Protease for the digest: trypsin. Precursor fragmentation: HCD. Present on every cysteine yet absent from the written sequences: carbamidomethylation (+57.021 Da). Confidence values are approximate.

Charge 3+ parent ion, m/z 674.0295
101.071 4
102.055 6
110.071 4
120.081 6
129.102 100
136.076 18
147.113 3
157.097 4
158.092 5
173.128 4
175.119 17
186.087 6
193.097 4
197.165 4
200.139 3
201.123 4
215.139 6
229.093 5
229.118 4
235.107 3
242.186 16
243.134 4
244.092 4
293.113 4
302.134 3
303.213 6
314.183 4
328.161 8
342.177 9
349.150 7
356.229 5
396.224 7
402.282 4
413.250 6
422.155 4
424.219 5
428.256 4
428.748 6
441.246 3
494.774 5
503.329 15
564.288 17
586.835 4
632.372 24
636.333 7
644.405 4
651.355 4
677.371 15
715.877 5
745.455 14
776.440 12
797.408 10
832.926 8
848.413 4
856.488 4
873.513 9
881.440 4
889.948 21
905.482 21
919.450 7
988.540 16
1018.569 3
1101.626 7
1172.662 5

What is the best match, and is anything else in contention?
LKNAYEEALDQLETVKR
Match confidence: 99%

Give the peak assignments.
[(101.071, "imm. Q"), (102.055, "imm. E"), (136.076, "imm. Y"), (158.092, "y1-NH3"), (173.128, "internal-TV-CO"), (175.119, "y1"), (186.087, "internal-NA"), (201.123, "internal-TV"), (215.139, "internal-LE-CO"), (229.118, "internal-LD"), (235.107, "internal-AY"), (242.186, "b2"), (243.134, "internal-LE"), (244.092, "internal-DQ"), (293.113, "internal-YE"), (303.213, "y2"), (314.183, "internal-KNA"), (349.150, "internal-NAY"), (356.229, "b3"), (402.282, "y3"), (422.155, "internal-YEE"), (428.256, "y7-H2O^2+"), (428.748, "y7-NH3^2+"), (494.774, "y8^2+"), (503.329, "y4"), (586.835, "y10^2+"), (632.372, "y5"), (636.333, "y16^3+"), (651.355, "y11^2+"), (715.877, "y12^2+"), (745.455, "y6"), (797.408, "y13^2+"), (832.926, "y14^2+"), (848.413, "b7"), (856.488, "y7-NH3"), (873.513, "y7"), (881.440, "y15-NH3^2+"), (889.948, "y15^2+"), (919.450, "b8"), (988.540, "y8"), (1101.626, "y9"), (1172.662, "y10")]